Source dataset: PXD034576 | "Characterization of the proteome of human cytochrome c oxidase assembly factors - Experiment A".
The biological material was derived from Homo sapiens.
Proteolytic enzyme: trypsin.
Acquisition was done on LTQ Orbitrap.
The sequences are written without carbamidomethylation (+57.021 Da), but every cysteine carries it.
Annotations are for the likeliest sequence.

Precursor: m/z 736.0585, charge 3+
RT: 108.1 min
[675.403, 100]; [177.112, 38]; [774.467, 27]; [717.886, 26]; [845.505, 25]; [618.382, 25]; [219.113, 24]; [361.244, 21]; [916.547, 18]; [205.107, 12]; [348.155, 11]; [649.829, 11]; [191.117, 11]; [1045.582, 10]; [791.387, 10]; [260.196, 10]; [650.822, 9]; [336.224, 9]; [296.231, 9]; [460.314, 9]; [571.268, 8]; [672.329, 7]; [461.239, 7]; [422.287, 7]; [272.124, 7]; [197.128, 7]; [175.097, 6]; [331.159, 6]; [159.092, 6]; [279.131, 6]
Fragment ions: 260.196 -> y2 +IK, 361.244 -> y3 +T, 460.314 -> y4 +V, 618.382 -> y6 +GT, 675.403 -> y7 +G, 774.467 -> y8 +V, 845.505 -> y9 +A, 916.547 -> y10 +A, 1045.582 -> y11 +E, 219.113 -> b2 +AF, 348.155 -> b3 +E, 461.239 -> b4 +L, 791.387 -> b7 +TQT, 672.329 -> b6-H2O, 191.117 -> a2, 272.124 -> internal-PSS, 331.159 -> internal-TQT, 571.268 -> internal-PSSVEA
Matches:
1. AFELTQTPSSVEAAVGGTVTIK, secure, 99%
Modifications: none
Molecular formula: C97H160N24O34
Monoisotopic mass: 2205.1529 Da
Error: +0.4 ppm
Intensity explained: 70%
Backbone bonds with an ion: 13 of 21
Stretches of unproven order: A1-F2, T5-T7, P8-V11, G17-T18, I21-K22